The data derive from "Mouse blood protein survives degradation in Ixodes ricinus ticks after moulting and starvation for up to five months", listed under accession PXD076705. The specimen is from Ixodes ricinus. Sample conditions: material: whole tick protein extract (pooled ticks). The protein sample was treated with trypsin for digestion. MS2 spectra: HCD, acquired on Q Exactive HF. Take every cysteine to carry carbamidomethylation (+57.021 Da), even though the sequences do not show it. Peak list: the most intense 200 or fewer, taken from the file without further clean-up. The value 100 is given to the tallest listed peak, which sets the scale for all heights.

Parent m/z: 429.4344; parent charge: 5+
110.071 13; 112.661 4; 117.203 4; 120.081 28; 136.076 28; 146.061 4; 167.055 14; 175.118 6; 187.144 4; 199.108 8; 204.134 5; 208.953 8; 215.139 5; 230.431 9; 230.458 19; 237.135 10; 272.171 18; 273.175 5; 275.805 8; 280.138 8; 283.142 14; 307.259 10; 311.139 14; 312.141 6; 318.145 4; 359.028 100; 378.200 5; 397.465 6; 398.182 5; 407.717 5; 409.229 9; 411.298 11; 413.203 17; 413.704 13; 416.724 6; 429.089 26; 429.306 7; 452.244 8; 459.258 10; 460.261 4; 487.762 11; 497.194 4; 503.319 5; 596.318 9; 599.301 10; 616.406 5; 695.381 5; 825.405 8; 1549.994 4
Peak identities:
- y2+, 204.134
- y5+, 459.258
- y6+, 596.318
- y7+, 695.381
- y8++, 416.724
- y9++, 452.244
- y10++, 487.762
- b2+, 237.135
- b7++, 378.200
- y8-H2O++, 407.717
- int AAH, 280.138
- immonium H, 110.071
- immonium F, 120.081
- y5+ isotope, 460.261
Possible identities: {"VHKEGGFLSTLAAHVHGPTGK": "strong, 90%"}
Modified residues: none
Calculated monoisotopic mass: 2142.1334 Da
Cleavages seen: 9 of 20
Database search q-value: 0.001
Neutral mass: 2142.136 Da
Order not shown by the fragments: V1-H2, K3-F7, L8-L11, G17-T19, G20-K21